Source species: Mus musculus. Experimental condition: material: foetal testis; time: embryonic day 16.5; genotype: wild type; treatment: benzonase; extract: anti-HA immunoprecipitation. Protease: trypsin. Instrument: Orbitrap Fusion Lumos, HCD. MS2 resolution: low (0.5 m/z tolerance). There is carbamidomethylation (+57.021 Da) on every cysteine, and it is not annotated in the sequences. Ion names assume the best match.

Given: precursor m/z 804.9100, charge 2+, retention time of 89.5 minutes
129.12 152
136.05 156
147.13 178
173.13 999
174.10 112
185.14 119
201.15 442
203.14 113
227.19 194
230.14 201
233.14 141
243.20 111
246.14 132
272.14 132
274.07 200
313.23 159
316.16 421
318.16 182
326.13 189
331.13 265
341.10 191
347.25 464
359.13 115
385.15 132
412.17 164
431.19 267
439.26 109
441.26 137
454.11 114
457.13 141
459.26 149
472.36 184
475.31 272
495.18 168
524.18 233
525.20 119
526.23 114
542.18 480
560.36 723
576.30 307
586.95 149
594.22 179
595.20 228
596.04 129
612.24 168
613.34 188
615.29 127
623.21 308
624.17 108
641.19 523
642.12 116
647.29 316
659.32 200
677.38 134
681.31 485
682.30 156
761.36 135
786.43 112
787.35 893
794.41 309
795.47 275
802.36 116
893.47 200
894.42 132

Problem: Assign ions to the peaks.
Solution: y1 at 147.13; y3 at 318.16; y4 at 431.19; y5 at 594.22; y6 at 681.31; y7 at 794.41; y8 at 893.47; y10^2 at 560.36; y12^2 at 647.29; y14^2 at 761.36; b2 at 201.15; b3 at 316.16; y1-H2O at 129.12; y5-H2O at 576.30; b4-H2O at 385.15; a2 at 173.13; immonium Y at 136.05; y6 13C at 682.30; y8 13C at 894.42

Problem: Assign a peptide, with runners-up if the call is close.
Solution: SIDSSPEVISYLGNK
Estimated confidence: secure